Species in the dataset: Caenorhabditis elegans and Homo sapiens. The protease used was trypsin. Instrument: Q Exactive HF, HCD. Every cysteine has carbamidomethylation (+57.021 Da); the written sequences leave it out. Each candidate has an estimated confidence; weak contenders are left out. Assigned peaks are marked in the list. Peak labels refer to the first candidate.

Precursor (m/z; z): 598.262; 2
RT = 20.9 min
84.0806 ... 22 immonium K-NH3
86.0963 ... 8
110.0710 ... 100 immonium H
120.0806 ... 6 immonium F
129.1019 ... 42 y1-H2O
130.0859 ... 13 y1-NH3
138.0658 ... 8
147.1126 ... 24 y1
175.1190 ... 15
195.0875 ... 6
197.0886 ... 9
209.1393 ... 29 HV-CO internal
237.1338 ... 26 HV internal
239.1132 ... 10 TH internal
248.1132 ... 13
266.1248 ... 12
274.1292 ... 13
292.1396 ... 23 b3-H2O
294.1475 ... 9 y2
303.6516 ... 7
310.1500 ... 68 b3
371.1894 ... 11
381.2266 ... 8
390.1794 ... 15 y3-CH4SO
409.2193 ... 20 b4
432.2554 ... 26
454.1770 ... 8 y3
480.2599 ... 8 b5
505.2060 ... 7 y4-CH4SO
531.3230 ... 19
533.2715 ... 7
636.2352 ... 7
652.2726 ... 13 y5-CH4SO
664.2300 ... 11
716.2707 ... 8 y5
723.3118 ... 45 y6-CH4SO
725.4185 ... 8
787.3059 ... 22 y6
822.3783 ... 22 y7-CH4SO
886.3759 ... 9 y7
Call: ATHVAFDCM(ox)K
Confidence in the match: 99%
Modifications: oxidation on M9; Elemental formula: C50H78N14O16S2; Calculated mass: 1194.5162 Da; Cleavages seen: 6 of 9; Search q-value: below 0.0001; Protein match: 1-acyl-sn-glycerol-3-phosphate acyltransferase epsilon (AGPAT5, Q9NUQ2); Organism: Homo sapiens; Order taken from the database: A1-H3, F6-D7